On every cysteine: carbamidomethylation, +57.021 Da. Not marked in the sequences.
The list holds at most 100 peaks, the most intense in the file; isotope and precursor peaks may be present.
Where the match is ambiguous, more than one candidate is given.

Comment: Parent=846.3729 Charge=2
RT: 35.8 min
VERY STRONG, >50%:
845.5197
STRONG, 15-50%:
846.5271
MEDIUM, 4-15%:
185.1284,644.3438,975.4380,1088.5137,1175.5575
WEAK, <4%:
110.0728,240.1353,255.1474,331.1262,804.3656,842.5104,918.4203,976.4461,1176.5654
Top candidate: AGSDGESIGNCPFSQR[+10.0083]
Certainty: very high, 99%
Lower-ranked matches: n/a
Theoretical neutral mass: 1690.7245 Da; Precursor error: +4.0 ppm; Bond coverage: 8 of 15; Protein match: Chloride intracellular channel protein 4 (CLIC4, Q9Y696); Residues the ladder does not order: A1-D4, G5-E6, P12-Q15
Identified fragments: y8 at 975.4380, y5 at 644.3438, y10 at 1175.5575, y9 at 1088.5137, y1 at 185.1284, y8 isotope at 976.4461, y10 isotope at 1176.5654, y6 at 804.3656, y7 at 918.4203, b4 at 331.1262

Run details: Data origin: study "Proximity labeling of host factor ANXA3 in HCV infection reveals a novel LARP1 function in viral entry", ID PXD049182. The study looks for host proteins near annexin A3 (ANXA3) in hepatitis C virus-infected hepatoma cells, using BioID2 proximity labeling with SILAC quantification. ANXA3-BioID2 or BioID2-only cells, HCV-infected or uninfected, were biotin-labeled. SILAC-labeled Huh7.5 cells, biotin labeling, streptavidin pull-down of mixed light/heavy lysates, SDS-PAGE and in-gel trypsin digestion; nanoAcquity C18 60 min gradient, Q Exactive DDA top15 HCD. Conditions of this sample: organism: Homo sapiens; hepatitis C virus; strain: Huh7.5; material: cell lysate streptavidin pull-down; extract: biotinylated proteins, streptavidin enrichment, in-gel trypsin digest. Proteolytic enzyme: trypsin. Mass spectrometer Q Exactive, fragmentation HCD.